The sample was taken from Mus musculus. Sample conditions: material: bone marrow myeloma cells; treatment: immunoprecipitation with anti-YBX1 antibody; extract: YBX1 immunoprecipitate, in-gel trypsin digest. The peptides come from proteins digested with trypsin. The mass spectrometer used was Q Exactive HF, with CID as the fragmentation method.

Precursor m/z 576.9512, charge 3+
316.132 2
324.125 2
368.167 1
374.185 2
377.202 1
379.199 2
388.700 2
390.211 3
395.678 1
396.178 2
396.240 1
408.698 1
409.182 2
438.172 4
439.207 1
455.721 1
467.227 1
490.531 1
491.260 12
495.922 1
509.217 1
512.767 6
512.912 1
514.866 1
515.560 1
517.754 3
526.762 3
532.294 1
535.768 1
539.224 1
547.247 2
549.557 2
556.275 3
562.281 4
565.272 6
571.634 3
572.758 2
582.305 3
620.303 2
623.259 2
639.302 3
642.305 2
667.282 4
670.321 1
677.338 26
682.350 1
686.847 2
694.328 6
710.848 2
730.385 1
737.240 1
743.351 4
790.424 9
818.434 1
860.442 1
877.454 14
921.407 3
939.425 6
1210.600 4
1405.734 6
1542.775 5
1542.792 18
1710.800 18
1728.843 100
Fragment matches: 390.211 = y3+; 491.260 = y4+; 677.338 = y5+; 790.424 = y6+; 877.454 = y7+; 582.305 = y9++; 1405.734 = y11+; 1542.775 = y12+; 324.125 = b3+; 438.172 = b4+; 667.282 = b6+; 939.425 = b8+; 526.762 = b9++; 670.321 = b11++; 860.442 = y7-NH3+; 921.407 = b8-H2O+; 517.754 = b9-H2O++; 1728.843 = parent+
Leading candidate: GEHNQTK[Carbamidomethyl]SLWTQSR
Probability correct: 90%
Modified residues: carbamidomethylation on K7
Theoretical neutral mass: 1727.8339 Da
Precursor error: -1.3 ppm
Intensity explained: 62%
Backbone bonds with an ion: 10 of 13
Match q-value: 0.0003
Observed mass: 1727.832 Da
Order not shown by the fragments: G1-E2, Q12-R14